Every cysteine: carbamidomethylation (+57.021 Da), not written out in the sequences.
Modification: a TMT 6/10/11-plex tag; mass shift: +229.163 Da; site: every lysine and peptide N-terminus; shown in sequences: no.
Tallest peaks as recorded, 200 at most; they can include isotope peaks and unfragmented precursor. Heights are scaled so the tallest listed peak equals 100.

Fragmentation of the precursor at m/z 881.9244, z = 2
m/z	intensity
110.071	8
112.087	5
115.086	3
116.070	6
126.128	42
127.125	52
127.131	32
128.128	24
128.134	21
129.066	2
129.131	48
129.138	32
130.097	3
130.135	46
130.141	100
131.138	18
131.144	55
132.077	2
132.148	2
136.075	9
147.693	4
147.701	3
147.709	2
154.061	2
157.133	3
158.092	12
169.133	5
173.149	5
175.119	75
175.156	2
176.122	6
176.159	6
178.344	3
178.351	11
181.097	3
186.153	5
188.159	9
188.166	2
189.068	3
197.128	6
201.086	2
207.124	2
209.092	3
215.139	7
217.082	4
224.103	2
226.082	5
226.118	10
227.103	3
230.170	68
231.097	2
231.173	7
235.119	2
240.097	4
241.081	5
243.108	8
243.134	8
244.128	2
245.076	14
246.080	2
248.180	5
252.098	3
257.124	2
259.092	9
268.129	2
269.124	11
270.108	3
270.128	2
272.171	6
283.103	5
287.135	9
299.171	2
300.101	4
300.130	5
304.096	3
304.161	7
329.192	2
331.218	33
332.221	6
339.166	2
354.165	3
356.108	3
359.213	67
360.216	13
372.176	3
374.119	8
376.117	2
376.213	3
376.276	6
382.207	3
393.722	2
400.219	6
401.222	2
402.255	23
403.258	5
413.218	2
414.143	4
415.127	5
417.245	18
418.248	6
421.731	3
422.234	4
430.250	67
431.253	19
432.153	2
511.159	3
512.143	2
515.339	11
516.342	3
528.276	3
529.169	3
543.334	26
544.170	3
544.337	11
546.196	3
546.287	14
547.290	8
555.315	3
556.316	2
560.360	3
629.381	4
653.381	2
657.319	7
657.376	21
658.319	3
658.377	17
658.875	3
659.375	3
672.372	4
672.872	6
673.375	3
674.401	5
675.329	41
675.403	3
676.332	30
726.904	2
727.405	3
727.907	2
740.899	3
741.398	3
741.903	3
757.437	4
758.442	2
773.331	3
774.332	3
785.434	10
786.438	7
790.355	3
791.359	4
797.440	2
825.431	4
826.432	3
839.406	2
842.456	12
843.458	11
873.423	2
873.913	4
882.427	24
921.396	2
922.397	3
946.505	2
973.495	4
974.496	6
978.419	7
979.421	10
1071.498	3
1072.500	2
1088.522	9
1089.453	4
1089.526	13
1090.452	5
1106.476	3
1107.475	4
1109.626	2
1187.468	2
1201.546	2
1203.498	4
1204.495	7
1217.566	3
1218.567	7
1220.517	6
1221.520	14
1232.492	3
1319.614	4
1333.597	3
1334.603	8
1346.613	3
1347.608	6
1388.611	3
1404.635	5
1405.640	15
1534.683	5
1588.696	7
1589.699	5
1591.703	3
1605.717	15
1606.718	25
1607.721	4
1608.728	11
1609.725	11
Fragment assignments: 175.119 (y1) | 304.161 (y2) | 417.245 (y3) | 546.287 (y4) | 675.329 (y5) | 790.355 (y6) | 921.396 (y7) | 978.419 (y8) | 1106.476 (y9) | 1220.517 (y10) | 1333.597 (y11) | 1404.635 (y12) | 359.213 (b1) | 430.250 (b2) | 543.334 (b3) | 657.376 (b4) | 785.434 (b5) | 842.456 (b6) | 973.495 (b7) | 1088.522 (b8) | 1217.566 (b9) | 1346.613 (b10) | 158.092 (y1-NH3) | 287.135 (y2-NH3) | 400.219 (y3-NH3) | 528.276 (y4-H2O) | 657.319 (y5-H2O) | 773.331 (y6-NH3) | 1089.453 (y9-NH3) | 1203.498 (y10-NH3) | 825.431 (b6-NH3) | 1071.498 (b8-NH3) | 331.218 (a1) | 402.255 (a2) | 515.339 (a3) | 629.381 (a4) | 757.437 (a5) | 189.068 (int(GM)) | 215.139 (int(EL-CO)) | 217.082 (int(DE-CO)) | 231.097 (int(EE-CO)) | 241.081 (int(EE-H2O)) | 243.108 (int(NQ)) | 243.134 (int(EL)) | 245.076 (int(DE)) | 259.092 (int(EE)) | 299.171 (int(AIN)) | 300.130 (int(NQG)) | 304.096 (int(GMD)) | 354.165 (int(EEL-H2O)) | 356.108 (int(DEE-H2O)) | 372.176 (int(EEL)) | 374.119 (int(DEE)) | 376.117 (int(MDE)) | 432.153 (int(QGMD)) | 112.087 (immonium R-NH3) | 230.170 (cleaved tag) | 126.128 (reporter ion) | 127.125 (reporter ion) | 127.131 (reporter ion) | 128.128 (reporter ion) | 128.134 (reporter ion) | 129.131 (reporter ion) | 129.138 (reporter ion) | 130.135 (reporter ion) | 130.141 (reporter ion) | 131.138 (reporter ion) | 131.144 (reporter ion) | 132.148 (reporter ion isotope) | 176.122 (y1 isotope) | 231.173 (cleaved tag isotope) | 246.080 (int(DE) isotope) | 332.221 (a1 isotope) | 360.216 (b1 isotope) | 401.222 (y3-NH3 isotope) | 403.258 (a2 isotope) | 418.248 (y3 isotope) | 431.253 (b2 isotope) | 516.342 (a3 isotope) | 544.337 (b3 isotope) | 547.290 (y4 isotope) | 658.319 (y5-H2O isotope) | 658.377 (b4 isotope) | 659.375 (b4 2nd isotope) | 676.332 (y5 isotope) | 758.442 (a5 isotope) | 774.332 (y6-NH3 isotope) | 786.438 (b5 isotope) | 826.432 (b6-NH3 isotope) | 843.458 (b6 isotope) | 922.397 (y7 isotope) | 1072.500 (b8-NH3 isotope) | 1090.452 (y9-NH3 isotope) | 1107.475 (y9 isotope)
Call: EAINQGMDEELER - 99%
Modifications: only the fixed ones
Formula: C69[13C]4H120N19[15N]O28S
Intensity explained: 72%
Bond coverage: 12 of 12
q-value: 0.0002
Protein's organism: Mus musculus
Order not shown by the fragments: none

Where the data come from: The study's record names Homo sapiens and Mus musculus. The sample: material: patient-derived xenograft tumor; clinical group: ER-positive breast cancer; fraction: 04. The digestion used trypsin. Instrument and fragmentation method: LTQ Orbitrap, HCD.